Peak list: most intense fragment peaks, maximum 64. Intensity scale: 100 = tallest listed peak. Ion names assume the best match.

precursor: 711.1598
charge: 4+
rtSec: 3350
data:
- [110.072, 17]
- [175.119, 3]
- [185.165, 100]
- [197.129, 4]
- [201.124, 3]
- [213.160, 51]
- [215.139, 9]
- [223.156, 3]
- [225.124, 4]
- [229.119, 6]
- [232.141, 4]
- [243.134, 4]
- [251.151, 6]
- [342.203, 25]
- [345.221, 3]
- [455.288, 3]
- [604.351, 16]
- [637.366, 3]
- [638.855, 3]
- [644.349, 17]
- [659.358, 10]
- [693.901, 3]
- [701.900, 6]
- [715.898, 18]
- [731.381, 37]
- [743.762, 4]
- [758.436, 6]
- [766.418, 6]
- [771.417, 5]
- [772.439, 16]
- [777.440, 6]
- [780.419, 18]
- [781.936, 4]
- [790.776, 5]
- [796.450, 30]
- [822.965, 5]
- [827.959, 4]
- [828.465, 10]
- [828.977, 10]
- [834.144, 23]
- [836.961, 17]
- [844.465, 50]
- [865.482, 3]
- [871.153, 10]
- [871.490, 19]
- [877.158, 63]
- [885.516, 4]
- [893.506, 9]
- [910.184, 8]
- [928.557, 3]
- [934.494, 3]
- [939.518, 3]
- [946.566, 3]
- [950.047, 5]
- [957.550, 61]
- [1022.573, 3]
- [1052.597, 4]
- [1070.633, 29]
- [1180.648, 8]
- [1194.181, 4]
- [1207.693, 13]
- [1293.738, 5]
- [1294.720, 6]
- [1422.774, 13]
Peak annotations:
175.119  y1+
232.141  y2+
345.221  y3+
644.349  y6+
731.381  y7+
844.465  y8+
957.550  y9+
1070.633  y10+
1207.693  y11+
604.351  y11++
743.762  y21+++
777.440  y22+++
796.450  y23+++
834.144  y24+++
877.158  y25+++
910.184  y26+++
213.160  b2+
342.203  b3+
455.288  b4+
822.965  y15-NH3++
871.490  y16-NH3++
185.165  a2+
197.129  int PV
201.124  int SL
215.139  int EL-CO
223.156  int HL-CO
225.124  int EL-H2O
229.119  int VE
243.134  int EL
251.151  int HL
110.072  imm H
Sequence: LVELGTGSLRGPVNLQHLILSGNQLGR
ID confidence: 99%
Modified residues: none | Calculated monoisotopic mass: 2840.5985 Da | Mass error: +4.1 ppm | Protein: Leucine-rich repeat and fibronectin type-III domain-containing protein 4 (LRFN4, Q6PJG9) | Protein positions: 108-134

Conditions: Origin (species): Homo sapiens. The protease used was trypsin. Tandem mass spectra were obtained by HCD.